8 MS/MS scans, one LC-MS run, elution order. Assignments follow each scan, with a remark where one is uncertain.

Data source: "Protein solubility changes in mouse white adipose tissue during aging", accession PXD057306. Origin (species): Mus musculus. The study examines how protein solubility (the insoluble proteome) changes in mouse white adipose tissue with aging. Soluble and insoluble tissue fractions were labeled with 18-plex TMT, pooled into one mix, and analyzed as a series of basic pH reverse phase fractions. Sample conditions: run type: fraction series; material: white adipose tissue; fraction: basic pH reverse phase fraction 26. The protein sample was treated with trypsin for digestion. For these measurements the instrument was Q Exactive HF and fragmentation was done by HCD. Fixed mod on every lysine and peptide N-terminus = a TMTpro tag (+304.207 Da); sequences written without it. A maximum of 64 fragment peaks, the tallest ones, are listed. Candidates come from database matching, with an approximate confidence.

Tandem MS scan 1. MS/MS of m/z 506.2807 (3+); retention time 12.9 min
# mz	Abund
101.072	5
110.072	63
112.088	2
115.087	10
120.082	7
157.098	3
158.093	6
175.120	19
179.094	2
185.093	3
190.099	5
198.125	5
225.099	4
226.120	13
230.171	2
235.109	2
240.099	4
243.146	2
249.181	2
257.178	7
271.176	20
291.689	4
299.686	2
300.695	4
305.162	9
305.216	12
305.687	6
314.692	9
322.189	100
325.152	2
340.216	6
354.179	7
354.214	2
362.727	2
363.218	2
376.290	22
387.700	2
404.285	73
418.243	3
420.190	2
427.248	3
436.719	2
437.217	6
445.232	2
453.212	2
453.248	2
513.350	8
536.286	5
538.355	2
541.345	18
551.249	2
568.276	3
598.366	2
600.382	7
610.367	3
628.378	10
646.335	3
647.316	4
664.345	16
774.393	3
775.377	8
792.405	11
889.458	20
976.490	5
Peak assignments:
175.120: y1 +R
322.189: y2 +F
437.217: y3 +D
536.286: y4 +V
664.345: y5 +Q
792.405: y6 +Q
889.458: y7 +P
445.232: y7^2
976.490: y8 +S
404.285: b1 +V
541.345: b2 +H
271.176: b2^2
628.378: b3 +S
314.692: b3^2
363.218: b4^2 +P
427.248: b5^2 +Q
158.093: y1-NH3
305.162: y2-NH3
420.190: y3-NH3
646.335: y5-H2O
647.316: y5-NH3
774.393: y6-H2O
775.377: y6-NH3
387.700: y6-H2O^2
436.719: y7-NH3^2
610.367: b3-H2O
305.687: b3-H2O^2
354.214: b4-H2O^2
418.243: b5-H2O^2
376.290: a1
513.350: a2
600.382: a3
157.098: int. SP-CO
185.093: int. SP
198.125: int. PQ-CO
225.099: int. HS
226.120: int. PQ
354.179: int. PQQ
453.248: int. PQQV
568.276: int. PQQVD
101.072: imm(Q)
110.072: imm(H)
112.088: imm(R-NH3)
120.082: imm(F)
305.216: tag ion
Top hit: VHSPQQVDFR 99%
Bond coverage: 9 of 9; Protein: Myosin light chain kinase, smooth muscle (Mylk, Q6PDN3); Protein's organism: Mus musculus

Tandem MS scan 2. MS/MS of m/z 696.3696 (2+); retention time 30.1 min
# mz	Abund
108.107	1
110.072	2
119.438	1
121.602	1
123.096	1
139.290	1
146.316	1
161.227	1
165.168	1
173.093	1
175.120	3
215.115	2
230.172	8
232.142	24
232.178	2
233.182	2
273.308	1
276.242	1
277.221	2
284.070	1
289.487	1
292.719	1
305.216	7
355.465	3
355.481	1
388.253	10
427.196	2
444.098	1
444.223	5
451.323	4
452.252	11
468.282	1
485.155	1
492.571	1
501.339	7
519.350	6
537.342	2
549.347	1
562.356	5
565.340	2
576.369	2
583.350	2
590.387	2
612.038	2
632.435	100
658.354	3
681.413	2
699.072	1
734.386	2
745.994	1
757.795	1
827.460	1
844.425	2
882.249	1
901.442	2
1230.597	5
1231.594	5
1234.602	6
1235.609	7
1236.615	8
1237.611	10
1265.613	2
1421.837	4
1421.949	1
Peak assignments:
175.120: y1 +R
232.142: y2 +G
444.223: y4 +PD
658.354: y6 +LT
844.425: y8 +GE
901.442: y9 +G
734.386: b4
215.115: y2-NH3
427.196: y4-NH3
305.216: tag ion
Top hit: WGGELTPDGR 90%
Bond coverage: 6 of 9; Protein: Inositol hexakisphosphate and diphosphoinositol-pentakisphosphate kinase 1 (Ppip5k1, A2ARP1); Protein's organism: Mus musculus

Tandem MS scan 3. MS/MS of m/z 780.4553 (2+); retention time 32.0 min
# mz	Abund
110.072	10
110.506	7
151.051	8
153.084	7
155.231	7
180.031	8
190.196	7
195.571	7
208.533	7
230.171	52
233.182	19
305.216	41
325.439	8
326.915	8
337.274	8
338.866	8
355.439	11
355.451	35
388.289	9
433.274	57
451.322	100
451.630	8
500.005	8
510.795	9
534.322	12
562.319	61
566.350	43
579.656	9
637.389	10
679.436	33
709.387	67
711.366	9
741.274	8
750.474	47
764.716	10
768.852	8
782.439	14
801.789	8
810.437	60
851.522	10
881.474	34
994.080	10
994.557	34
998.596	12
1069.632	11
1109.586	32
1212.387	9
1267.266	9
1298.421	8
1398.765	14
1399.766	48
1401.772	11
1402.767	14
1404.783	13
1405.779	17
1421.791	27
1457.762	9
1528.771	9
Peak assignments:
451.322: y1 +K
566.350: y2 +D
679.436: y3 +I
750.474: y4 +A
851.522: y5 +T
998.596: y6 +F
433.274: b1 +Q
562.319: b2 +E
709.387: b3 +F
810.437: b4 +T
881.474: b5 +A
994.557: b6 +I
1109.586: b7 +D
534.322: a2
782.439: a4
305.216: tag ion
Top hit: QEFTAIDK 99%
Bond coverage: 7 of 7; Protein: Arf-GAP with dual PH domain-containing protein 2 (Adap2, Q8R2V5); Protein's organism: Mus musculus

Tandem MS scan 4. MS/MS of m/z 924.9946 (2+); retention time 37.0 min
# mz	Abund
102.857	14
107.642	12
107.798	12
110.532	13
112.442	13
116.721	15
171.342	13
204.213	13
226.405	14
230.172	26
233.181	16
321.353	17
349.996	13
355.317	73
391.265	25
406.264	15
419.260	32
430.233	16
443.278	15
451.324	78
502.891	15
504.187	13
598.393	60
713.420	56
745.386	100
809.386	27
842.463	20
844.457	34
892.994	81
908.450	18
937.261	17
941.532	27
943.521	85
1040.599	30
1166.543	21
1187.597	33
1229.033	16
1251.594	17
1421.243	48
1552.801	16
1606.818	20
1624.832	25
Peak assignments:
451.324: y1 +K
598.393: y2 +F
713.420: y3 +D
842.463: y4 +E
941.532: y5 +V
1040.599: y6 +V
419.260: b1 +N
809.386: b4 +M(+15.99)QD
908.450: b5 +V
1251.594: b8 +VED
745.386: b4-CH4SO
844.457: b5-CH4SO
943.521: b6-CH4SO
1187.597: b8-CH4SO
391.265: a1
892.994: prec-CH4SO^2
Top hit: NM(+15.99)QDVVEDFK 99%
Bond coverage: 7 of 9; Protein: Keratin, type II cytoskeletal 7 (Krt7, Q9DCV7); Protein's organism: Mus musculus

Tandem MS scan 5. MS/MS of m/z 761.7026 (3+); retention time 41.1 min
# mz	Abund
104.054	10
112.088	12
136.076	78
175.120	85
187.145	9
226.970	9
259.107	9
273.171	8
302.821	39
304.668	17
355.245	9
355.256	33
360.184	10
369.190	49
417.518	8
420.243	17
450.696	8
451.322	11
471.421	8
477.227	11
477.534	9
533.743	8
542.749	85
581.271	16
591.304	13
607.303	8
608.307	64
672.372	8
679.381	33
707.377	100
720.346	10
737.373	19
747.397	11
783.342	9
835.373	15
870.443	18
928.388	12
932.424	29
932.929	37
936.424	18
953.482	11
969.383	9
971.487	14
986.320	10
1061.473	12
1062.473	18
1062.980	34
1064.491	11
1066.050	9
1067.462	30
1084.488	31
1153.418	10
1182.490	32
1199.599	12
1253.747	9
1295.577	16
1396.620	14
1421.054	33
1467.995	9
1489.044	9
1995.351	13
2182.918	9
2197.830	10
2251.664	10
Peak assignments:
175.120: y1 +R
304.668: y4^2 +NYR
737.373: y5 +E
369.190: y5^2
477.227: y7^2 +TD
1084.488: y8 +M
542.749: y8^2
932.424: y15^2
420.243: b1 +D
608.307: b3 +MG
707.377: b4 +V
870.443: b5 +Y
971.487: b6 +T
1199.599: b8 +LD
591.304: y4-NH3
720.346: y5-NH3
360.184: y5-H2O^2
835.373: y6-NH3
936.424: y7-NH3
1067.462: y8-NH3
533.743: y8-H2O^2
1182.490: y9-NH3
1295.577: y10-NH3
1396.620: y11-NH3
953.482: b6-H2O
679.381: a4
104.054: imm(M)
112.088: imm(R-NH3)
136.076: imm(Y)
932.929: y15^2+i
Top hit: DMGVYTLDMTDENYRR 99%
Bond coverage: 10 of 15; Protein: Cell adhesion molecule CEACAM1 (Ceacam1, P31809); Protein's organism: Mus musculus

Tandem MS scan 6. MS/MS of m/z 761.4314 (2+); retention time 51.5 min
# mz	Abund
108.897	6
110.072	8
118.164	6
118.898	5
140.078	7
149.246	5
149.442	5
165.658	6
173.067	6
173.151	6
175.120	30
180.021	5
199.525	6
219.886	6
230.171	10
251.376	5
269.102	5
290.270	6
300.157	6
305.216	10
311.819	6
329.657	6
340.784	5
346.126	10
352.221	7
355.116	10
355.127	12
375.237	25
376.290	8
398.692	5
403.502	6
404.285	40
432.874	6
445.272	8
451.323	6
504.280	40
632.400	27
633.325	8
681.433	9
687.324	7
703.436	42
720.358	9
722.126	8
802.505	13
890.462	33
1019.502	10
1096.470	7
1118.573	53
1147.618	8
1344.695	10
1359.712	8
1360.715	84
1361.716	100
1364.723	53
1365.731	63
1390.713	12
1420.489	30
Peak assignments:
175.120: y1 +R
375.237: y3 +LS
504.280: y4 +E
633.325: y5 +E
720.358: y6 +S
890.462: y8 +AV
1019.502: y9 +E
1118.573: y10 +V
404.285: b1 +V
632.400: b3 +VE
703.436: b4 +A
802.505: b5 +V
1147.618: b8 +SEE
376.290: a1
300.157: int. VEA
346.126: int. SEE
305.216: tag ion
Top hit: VVEAVSEELSR 99%
Bond coverage: 9 of 10; Protein: Exocyst complex component 2 (Exoc2, Q9D4H1); Protein's organism: Mus musculus

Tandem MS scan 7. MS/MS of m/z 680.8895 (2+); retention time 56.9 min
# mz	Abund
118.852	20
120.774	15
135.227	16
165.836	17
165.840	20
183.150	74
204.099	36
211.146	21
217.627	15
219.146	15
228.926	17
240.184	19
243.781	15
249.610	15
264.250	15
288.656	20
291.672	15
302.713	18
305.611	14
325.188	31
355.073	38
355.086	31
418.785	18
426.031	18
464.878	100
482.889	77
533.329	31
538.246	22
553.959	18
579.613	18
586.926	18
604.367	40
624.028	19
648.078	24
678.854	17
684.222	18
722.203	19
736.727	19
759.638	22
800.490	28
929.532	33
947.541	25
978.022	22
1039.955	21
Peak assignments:
204.099: y2 +NA
533.329: b2 +VE
604.367: b3 +A
947.541: b6 +LTE
800.490: b5-H2O
929.532: b6-H2O
Top hit: VEALTEPLNA 90%
Bond coverage: 4 of 9; Protein: CKLF-like MARVEL transmembrane domain-containing protein 6 (Cmtm6, Q9CZ69); Protein's organism: Mus musculus

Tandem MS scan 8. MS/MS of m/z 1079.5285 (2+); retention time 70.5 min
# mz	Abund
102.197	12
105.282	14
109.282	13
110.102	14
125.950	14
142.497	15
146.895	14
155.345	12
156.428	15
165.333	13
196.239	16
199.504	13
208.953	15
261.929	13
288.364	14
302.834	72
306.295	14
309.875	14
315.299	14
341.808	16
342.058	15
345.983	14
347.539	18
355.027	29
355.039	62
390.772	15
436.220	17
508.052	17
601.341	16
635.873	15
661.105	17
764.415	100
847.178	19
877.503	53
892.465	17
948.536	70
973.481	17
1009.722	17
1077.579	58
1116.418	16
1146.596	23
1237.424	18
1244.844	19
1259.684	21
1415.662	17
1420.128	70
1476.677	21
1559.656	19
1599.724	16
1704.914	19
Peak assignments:
764.415: b5
877.503: b6 +L
948.536: b7 +A
1077.579: b8 +E
1146.596: b9-H2O
1259.684: b10-H2O
Top hit: SGLSDLAESLTNDTETNS 60% or something else 40%